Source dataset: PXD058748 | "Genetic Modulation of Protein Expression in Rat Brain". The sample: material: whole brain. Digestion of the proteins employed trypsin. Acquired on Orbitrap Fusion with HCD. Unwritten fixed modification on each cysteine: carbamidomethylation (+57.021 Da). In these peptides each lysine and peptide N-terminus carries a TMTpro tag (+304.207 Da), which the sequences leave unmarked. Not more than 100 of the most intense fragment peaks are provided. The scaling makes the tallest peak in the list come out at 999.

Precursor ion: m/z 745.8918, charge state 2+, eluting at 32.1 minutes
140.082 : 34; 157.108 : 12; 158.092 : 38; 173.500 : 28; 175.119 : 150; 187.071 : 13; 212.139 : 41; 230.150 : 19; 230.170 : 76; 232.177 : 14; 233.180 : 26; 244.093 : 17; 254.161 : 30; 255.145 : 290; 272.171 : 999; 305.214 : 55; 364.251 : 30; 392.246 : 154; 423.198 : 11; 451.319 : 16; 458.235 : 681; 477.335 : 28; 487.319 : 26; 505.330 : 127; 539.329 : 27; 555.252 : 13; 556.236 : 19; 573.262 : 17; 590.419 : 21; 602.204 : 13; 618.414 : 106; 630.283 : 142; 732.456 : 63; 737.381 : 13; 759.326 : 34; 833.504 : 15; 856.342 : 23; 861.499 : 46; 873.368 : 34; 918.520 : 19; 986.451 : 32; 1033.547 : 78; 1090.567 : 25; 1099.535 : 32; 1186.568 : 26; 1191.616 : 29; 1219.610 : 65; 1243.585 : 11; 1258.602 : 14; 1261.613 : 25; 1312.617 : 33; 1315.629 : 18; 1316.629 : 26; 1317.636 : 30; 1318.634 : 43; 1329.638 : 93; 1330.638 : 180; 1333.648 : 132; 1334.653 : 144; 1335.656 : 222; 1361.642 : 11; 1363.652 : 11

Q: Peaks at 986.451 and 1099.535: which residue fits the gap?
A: Peak-to-peak difference 113.084; matches leucine or isoleucine (L/I), residue mass 113.084.

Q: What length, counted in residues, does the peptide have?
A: 11 residues.

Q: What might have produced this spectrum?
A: SLLNEGDGEPR
Estimated probability: 0.99
Next best: none close

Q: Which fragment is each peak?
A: y1 (175.119) | y2 (272.171) | y4 (458.235) | y5 (573.262) | y6 (630.283) | y7 (759.326) | y8 (873.368) | y9 (986.451) | y10 (1099.535) | b1 (392.246) | b2 (505.330) | b3 (618.414) | b4 (732.456) | b5 (861.499) | b6 (918.520) | b7 (1033.547) | b8 (1090.567) | b9 (1219.610) | y1-18 (157.108) | y1-17 (158.092) | y2-18 (254.161) | y2-17 (255.145) | y5-18 (555.252) | y5-17 (556.236) | y8-17 (856.342) | b2-18 (487.319) | a1 (364.251) | a2 (477.335) | a3 (590.419) | a5 (833.504) | a9 (1191.616) | parent-17^2 (737.381) | EG internal (187.071) | NE internal (244.093) | whole tag (305.214)